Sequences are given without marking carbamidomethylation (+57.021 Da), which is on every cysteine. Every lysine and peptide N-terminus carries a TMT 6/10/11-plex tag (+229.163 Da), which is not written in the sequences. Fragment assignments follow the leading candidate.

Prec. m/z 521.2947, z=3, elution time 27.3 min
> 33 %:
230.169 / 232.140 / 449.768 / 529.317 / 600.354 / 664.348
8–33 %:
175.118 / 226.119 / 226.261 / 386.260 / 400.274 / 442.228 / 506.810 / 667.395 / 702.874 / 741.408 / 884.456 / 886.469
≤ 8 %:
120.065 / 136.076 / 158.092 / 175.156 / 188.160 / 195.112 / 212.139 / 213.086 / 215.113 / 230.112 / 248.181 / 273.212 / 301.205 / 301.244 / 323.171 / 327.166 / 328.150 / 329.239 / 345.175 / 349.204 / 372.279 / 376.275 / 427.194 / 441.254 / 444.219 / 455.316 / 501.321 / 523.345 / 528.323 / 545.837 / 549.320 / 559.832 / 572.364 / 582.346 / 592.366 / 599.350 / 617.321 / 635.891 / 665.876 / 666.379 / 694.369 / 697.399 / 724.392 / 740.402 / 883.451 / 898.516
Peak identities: 175.118 [y1 +R]; 232.140 [y2 +G]; 444.219 [y4 +PD]; 898.516 [y6 +PK]; 449.768 [y6^2]; 617.321 [y9^2 +GYD]; 329.239 [b1 +V]; 386.260 [b2 +G]; 549.320 [b3 +Y]; 664.348 [b4 +D]; 559.832 [b6^2 +PK]; 665.876 [b8^2 +PD]; 158.092 [y1-NH3]; 215.113 [y2-NH3]; 427.194 [y4-NH3]; 441.254 [y6-NH3^2]; 599.350 [b7-H2O^2]; 301.244 [a1]; 667.395 [internal-DPKP]; 136.076 [Y immonium]; 230.169 [whole tag]; 666.379 [b8^2 iso1]
Call: VGYDPKPDGR - 0.99
PTMs: only the fixed ones; Precursor mass error: -2.8 ppm; Explained intensity: 48%; Cleavages seen: 7 of 9; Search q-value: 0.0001; Neutral mass: 1560.862 Da; Order not shown by the fragments: P5-K6, P7-D8

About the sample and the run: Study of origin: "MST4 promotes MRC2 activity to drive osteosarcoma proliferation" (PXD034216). The sample was taken from Homo sapiens. Recorded for this sample: strain: SaOS-2; material: osteosarcoma cells; tmt mix: MST4 overexpression and empty vector control, three replicates each. The protease here was trypsin. Instrument and fragmentation method: Orbitrap Fusion, HCD.